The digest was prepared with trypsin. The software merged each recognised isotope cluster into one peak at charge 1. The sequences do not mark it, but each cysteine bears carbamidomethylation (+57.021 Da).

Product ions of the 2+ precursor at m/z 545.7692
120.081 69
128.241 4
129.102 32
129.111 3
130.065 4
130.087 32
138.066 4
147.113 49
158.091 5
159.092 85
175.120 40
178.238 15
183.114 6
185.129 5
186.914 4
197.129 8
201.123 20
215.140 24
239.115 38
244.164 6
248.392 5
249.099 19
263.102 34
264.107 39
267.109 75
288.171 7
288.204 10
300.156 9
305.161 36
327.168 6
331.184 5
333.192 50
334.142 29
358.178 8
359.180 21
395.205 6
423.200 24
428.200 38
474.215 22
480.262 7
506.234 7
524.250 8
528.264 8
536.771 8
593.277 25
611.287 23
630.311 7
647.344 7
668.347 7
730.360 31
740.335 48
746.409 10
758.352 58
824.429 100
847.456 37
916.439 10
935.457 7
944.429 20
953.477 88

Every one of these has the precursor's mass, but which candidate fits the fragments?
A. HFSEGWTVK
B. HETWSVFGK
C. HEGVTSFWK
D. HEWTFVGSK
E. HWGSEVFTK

Selected: C, HEGVTSFWK. Count of matched b and y ions: 3 for A, 6 for B, 12 for C, 5 for D and 3 for E.

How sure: 99%
Fragment annotation: 147.113 y1 | 333.192 y2 | 480.262 y3 | 668.347 y5 | 824.429 y7 | 953.477 y8 | 267.109 b2 | 423.200 b4 | 524.250 b5 | 611.287 b6 | 758.352 b7 | 944.429 b8 | 129.102 y1-18 | 130.087 y1-17 | 935.457 y8-18 | 249.099 b2-18 | 506.234 b5-18 | 593.277 b6-18 | 740.335 b7-18 | 239.115 a2 | 395.205 a4 | 730.360 a7 | 916.439 a8 | 536.771 precursor-18^2 | 183.114 internal-VT-18 | 201.123 internal-VT | 120.081 immonium F | 159.092 immonium W